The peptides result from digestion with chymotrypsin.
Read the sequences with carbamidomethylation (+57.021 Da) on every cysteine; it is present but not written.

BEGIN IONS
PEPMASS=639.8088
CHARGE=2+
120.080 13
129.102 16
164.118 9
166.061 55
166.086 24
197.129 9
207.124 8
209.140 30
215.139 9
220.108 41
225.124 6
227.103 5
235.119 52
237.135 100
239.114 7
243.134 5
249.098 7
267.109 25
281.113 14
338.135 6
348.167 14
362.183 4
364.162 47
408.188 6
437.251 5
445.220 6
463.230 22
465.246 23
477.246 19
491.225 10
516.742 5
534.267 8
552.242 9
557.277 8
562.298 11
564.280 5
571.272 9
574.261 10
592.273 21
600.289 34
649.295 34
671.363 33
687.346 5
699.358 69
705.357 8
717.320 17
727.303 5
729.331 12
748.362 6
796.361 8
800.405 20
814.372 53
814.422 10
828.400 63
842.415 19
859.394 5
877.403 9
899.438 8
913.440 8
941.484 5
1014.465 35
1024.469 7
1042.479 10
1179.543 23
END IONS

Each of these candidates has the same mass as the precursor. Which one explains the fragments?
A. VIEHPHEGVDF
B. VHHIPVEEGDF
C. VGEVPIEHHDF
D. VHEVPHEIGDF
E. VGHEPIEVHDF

D
Ion types: b and y; matched: 6 for A, 8 for B, 4 for C, 14 for D and 4 for E.

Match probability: 99%
Annotated peaks:
| m/z | ion |
|---|---|
| 166.086 | y1 |
| 281.113 | y2 |
| 338.135 | y3 |
| 717.320 | y6 |
| 814.372 | y7 |
| 913.440 | y8 |
| 1042.479 | y9 |
| 1179.543 | y10 |
| 237.135 | b2 |
| 465.246 | b4 |
| 562.298 | b5 |
| 699.358 | b6 |
| 828.400 | b7 |
| 941.484 | b8 |
| 796.361 | y7-18 |
| 1024.469 | y9-18 |
| 348.167 | b3-18 |
| 209.140 | a2 |
| 437.251 | a4 |
| 671.363 | a6 |
| 800.405 | a7 |
| 197.129 | int(VP) |
| 207.124 | int(PH-28) |
| 215.139 | int(EI-28) |
| 225.124 | int(EI-18) |
| 235.119 | int(PH) |
| 239.114 | int(HE-28) |
| 243.134 | int(EI) |
| 249.098 | int(HE-18) |
| 267.109 | int(HE) |
| 364.162 | int(PHE) |
| 463.230 | int(HEVP) |
| 477.246 | int(PHEI) |
| 534.267 | int(PHEIG) |
| 649.295 | int(PHEIGD) |
| 120.080 | immonium F |